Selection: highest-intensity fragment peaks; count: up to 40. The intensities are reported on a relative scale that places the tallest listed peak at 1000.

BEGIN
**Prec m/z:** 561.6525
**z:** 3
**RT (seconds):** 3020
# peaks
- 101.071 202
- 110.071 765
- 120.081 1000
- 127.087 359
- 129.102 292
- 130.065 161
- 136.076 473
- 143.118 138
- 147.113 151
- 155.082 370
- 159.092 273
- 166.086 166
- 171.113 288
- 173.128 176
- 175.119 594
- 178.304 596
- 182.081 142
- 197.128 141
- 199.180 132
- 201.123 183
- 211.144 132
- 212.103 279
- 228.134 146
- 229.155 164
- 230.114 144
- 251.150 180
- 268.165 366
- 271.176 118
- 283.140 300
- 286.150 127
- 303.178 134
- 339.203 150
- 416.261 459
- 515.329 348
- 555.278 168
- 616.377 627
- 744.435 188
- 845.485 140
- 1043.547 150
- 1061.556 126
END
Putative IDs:
#1 IGLPGLATDTQTVLQR, very high
PTMs: none
Calculated mass: 1681.9363 Da
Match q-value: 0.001
Precursor neutral mass: 1681.936 Da
Order not fixed by the main ion series: I1-G2, L3-A7, T8-D9
Assignments:
175.119  y(1)
303.178  y(2)
416.261  y(3)
515.329  y(4)
616.377  y(5)
744.435  y(6)
845.485  y(7)
1061.556  y(9)
171.113  b(2)
286.150  y(2)-NH3
1043.547  y(9)-H2O
143.118  a(2)
268.165  internal GLP
339.203  internal PGLA
555.278  internal PGLATD
101.071  immonium Q

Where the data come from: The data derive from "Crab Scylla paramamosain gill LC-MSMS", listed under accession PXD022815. Sampled organism(s): Scylla paramamosain. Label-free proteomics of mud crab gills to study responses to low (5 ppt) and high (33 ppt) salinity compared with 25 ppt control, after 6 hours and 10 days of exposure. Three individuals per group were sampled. Enzyme: trypsin. For these measurements the instrument was Orbitrap Fusion Lumos and fragmentation was done by HCD.